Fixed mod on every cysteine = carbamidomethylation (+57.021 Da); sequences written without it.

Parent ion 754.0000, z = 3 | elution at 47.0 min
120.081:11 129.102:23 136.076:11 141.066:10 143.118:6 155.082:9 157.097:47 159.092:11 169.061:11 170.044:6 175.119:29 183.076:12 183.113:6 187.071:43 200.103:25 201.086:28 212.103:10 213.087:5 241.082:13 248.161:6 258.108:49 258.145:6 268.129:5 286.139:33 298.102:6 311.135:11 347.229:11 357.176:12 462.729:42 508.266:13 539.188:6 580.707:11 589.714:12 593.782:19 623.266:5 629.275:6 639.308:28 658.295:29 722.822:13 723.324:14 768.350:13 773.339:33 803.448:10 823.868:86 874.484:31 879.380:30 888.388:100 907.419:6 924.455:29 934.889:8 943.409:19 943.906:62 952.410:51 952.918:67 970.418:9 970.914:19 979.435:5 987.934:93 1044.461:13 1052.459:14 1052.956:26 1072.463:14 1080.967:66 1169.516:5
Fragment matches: 175.12 (y1 +R), 508.27 (y3 +FW), 639.31 (y4 +M), 768.35 (y5 +E), 924.46 (y6 +R), 462.73 (y6 2+), 593.78 (y8 2+ +FN[Deamidated]), 658.30 (y9 2+ +E), 722.82 (y10 2+ +E), 773.34 (y11 2+ +T), 823.87 (y12 2+ +T), 888.39 (y13 2+ +E), 952.41 (y14 2+ +Q), 987.93 (y15 2+ +A), 1052.46 (y16 2+ +E), 1080.97 (y17 2+ +G), 157.10 (b2 +VG), 286.14 (b3 +E), 357.18 (b4 +A), 907.42 (y6-NH3), 1169.52 (y8-NH3), 879.38 (y13-H2O 2+), 943.41 (y14-H2O 2+), 943.91 (y14-NH3 2+), 979.44 (y15-NH3 2+), 1072.46 (y17-NH3 2+), 268.13 (b3-H2O), 129.10 (a2), 258.15 (a3), 169.06 (internal GE-H2O), 183.08 (internal EA-H2O), 187.07 (internal GE), 200.10 (internal AQ), 201.09 (internal EA), 258.11 (internal QE), 120.08 (imm. F), 159.09 (imm. W), 723.32 (y10 2+ isotope), 952.92 (y14 2+ isotope), 1052.96 (y16 2+ isotope)
Plausible peptides:
#1 VGEAQETTEEFN[Deamidated]REMFWR | 0.99
Mass error: -5.3 ppm

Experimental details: The sample was taken from Homo sapiens. The protein sample was treated with trypsin for digestion. Fragmentation was carried out by HCD.